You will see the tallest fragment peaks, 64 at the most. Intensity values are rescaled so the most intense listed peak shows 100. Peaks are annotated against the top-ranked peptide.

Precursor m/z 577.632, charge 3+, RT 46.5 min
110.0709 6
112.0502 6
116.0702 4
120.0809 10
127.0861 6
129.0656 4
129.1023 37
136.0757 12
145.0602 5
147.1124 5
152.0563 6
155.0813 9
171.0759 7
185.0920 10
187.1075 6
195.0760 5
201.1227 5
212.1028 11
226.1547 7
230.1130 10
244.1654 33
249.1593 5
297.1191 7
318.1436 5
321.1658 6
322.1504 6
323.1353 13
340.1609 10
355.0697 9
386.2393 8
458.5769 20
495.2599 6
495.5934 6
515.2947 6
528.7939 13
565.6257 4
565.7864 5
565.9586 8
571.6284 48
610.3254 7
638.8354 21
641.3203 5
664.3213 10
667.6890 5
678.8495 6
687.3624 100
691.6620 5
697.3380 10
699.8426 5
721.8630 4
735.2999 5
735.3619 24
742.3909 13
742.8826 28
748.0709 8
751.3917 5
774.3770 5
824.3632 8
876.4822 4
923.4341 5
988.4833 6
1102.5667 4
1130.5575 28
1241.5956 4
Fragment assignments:
| m/z | ion |
|---|---|
| 147.1124 | y1 |
| 244.1654 | y2 |
| 386.2393 | y4 |
| 528.7939 | y10(2+) |
| 610.3254 | y11(2+) |
| 638.8354 | y12(2+) |
| 687.3624 | y13(2+) |
| 458.5769 | y13(3+) |
| 751.3917 | y14(2+) |
| 230.1130 | b2 |
| 129.1023 | y1-H2O |
| 226.1547 | y2-H2O |
| 678.8495 | y13-NH3(2+) |
| 742.3909 | y14-H2O(2+) |
| 742.8826 | y14-NH3(2+) |
| 212.1028 | b2-H2O |
| 340.1609 | b3-H2O |
| 664.3213 | b12-H2O(2+) |
| 699.8426 | b13-H2O(2+) |
| 735.3619 | b14-H2O(2+) |
| 571.6284 | parent-H2O(3+) |
| 127.0861 | PG-CO internal |
| 155.0813 | PG internal |
| 318.1436 | PGY internal |
| 136.0757 | imm(Y) |
Ranking: {"QTQPGYANTLRDAAPK": 0.99}
PTMs: none | Matched intensity: 63% | Cleavages seen: 8 of 15 | Taxon: Homo sapiens | Neutral mass: 1729.874 Da | Residues the ladder does not order: Q1-T2, A7-D12

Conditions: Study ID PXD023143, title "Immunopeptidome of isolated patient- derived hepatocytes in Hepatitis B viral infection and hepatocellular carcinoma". Material from Homo sapiens was analysed. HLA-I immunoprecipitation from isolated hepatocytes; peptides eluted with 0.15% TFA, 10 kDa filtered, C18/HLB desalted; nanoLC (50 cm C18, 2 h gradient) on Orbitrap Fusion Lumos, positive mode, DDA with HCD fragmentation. Recorded for this sample: extract: HLA-I bound peptides (immunoprecipitation). No protease digestion was performed before the peptides were measured. Tandem mass spectra were obtained on Orbitrap Fusion Lumos by means of HCD fragmentation.